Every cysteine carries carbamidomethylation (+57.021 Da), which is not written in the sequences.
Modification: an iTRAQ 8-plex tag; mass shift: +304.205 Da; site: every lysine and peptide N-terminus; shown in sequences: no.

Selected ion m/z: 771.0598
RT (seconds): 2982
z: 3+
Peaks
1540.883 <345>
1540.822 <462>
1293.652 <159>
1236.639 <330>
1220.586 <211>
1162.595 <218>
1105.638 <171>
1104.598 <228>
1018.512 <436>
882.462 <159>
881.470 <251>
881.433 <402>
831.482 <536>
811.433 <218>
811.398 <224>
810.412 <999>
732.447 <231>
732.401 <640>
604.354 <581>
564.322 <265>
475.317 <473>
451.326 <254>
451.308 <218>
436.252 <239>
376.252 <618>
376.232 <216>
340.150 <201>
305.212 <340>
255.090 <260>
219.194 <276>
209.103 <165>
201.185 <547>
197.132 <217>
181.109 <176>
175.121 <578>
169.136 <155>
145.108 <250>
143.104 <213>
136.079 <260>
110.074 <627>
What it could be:
1) AVEQVMEAMHAPVYFER - 99%
Modifications: only the fixed ones
Matched intensity: 39%
Backbone bonds with an ion: 9 of 16
Residues whose order the peaks leave open: Q4-V5, M6-E7, H10-A11, P12-E16
Fragment matches: y1 (175.121); whole tag (305.212); b1 (376.252); b2 (475.317); b3 (604.354); y6 (810.412); b5 (831.482); y8 (1018.512); b8 (1162.595); y10 (1220.586); b9 (1293.652)

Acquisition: Source species: Arachis hypogaea. Experimental condition: run type: fraction series; material: shell; extract: high-pH reversed-phase peptide fraction; itraq channels: mixed treatment conditions. Protease: trypsin. Acquisition was done on TripleTOF 5600.